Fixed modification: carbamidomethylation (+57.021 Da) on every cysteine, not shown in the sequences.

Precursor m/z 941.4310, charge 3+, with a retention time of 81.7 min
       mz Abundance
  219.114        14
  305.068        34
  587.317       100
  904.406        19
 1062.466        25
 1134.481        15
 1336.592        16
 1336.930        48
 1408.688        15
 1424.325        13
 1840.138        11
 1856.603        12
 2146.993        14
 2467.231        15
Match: AFVQDGTYFSEPLFSASASDDPSIDR
Conf.: about even, 60%
Could also be: something else, about even, 40%
Fragment ions: 587.317 (y5), 904.406 (y8), 1062.466 (y10), 219.114 (b2)

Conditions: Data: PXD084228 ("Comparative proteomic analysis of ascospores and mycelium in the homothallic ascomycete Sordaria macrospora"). The sample was prepared from Sordaria macrospora. Sample details: genotype: wild type; medium: SWG medium. The proteins had been digested by trypsin. Instrument and fragmentation method: Q Exactive HF, HCD.